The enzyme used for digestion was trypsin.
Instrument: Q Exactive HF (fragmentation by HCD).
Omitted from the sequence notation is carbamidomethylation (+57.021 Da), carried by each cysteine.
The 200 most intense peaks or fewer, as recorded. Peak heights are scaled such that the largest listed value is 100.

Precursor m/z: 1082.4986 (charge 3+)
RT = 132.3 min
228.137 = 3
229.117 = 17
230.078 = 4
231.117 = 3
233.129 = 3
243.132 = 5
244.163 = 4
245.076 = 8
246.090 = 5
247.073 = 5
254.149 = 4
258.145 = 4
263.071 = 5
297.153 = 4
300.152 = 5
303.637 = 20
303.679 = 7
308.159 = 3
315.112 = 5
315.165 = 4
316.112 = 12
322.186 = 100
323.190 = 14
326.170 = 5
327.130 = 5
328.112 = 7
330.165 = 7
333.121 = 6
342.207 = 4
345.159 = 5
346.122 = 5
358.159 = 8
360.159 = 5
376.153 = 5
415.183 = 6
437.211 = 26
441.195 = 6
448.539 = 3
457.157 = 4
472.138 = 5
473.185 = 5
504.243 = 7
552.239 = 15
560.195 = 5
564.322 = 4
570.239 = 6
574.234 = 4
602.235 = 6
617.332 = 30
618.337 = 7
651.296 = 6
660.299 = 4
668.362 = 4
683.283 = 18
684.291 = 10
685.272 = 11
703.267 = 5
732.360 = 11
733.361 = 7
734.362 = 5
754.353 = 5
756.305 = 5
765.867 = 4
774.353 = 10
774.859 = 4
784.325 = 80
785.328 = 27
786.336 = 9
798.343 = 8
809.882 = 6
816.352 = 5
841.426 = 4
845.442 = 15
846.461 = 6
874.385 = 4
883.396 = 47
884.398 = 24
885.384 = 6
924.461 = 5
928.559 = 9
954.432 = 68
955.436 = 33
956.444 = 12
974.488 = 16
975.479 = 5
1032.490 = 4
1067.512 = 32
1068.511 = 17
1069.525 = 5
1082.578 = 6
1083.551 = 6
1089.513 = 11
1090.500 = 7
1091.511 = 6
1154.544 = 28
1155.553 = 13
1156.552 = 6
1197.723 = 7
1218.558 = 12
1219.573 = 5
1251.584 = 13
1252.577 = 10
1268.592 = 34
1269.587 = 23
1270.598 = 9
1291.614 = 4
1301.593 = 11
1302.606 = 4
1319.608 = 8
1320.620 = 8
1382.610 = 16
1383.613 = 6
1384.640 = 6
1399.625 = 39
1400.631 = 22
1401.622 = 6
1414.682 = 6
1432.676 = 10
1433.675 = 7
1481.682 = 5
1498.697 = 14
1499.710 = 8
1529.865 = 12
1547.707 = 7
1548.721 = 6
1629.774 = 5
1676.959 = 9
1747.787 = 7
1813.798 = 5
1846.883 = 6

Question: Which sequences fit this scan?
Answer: KM[Oxidation]DLIDLEDETIDAEVMNSLAVTMDDFR
Probability: 99%

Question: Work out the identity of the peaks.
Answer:
mz,ion
322.186,y2
784.325,y6
954.432,y8
883.396,y7
1399.625,y12
1268.592,y11
955.436,y8 iso1
1067.512,y9
617.332,b5
1154.544,y10
785.328,y6 iso1
437.211,y3
884.398,y7 iso1
1269.587,y11 iso1
1400.631,y12 iso1
683.283,y5
1068.511,y9 iso1
229.117,internal-DL
1382.610,y12-NH3
974.488,b8
845.442,b7
552.239,y4
323.190,y2 iso1
1498.697,y13
1251.584,y11-NH3
1155.553,y10 iso1
1218.558,b10
956.444,y8 iso2
316.112,internal-DAE
1089.513,b9
732.360,b6
1301.593,b11-H2O
1252.577,y11-NH3 iso1
1432.676,b12
774.353,b13++
684.291,y5 iso1
786.336,y6 iso2
1270.598,y11 iso2
1320.620,b11 iso1
245.076,internal-ED
1319.608,b11
358.159,internal-DLE
1499.710,y13 iso1
618.337,b5 iso1
1433.675,b12 iso1
330.165,internal-TID
504.243,b4
733.361,b6 iso1
1547.707,b13
328.112,internal-DET-H2O
1747.787,b15
809.882,b14++
1548.721,b13 iso1
1156.552,y10 iso2
333.121,internal-MNS
415.183,internal-DAEV
1383.613,y12-NH3 iso1
1414.682,b12-H2O
651.296,b11-H2O++
1846.883,b16
473.185,internal-DLED
243.132,internal-LE
1481.682,y13-NH3
247.073,internal-MD
346.122,internal-DET
246.090,internal-MN
1813.798,y16
734.362,b6 iso2
376.153,internal-M[Oxidation]DL
360.159,internal-EVM
345.159,internal-VMN
315.112,internal-MNS-H2O
300.152,internal-IDA
263.071,internal-M[Oxidation]D
668.362,b6-CH4SO
660.299,b11++
1302.606,b11-H2O iso1
297.153,internal-NSL-H2O
774.859,b13++ iso1
874.385,b15++
315.165,internal-NSL
231.117,internal-VM

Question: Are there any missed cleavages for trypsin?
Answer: After K1; 1 in total.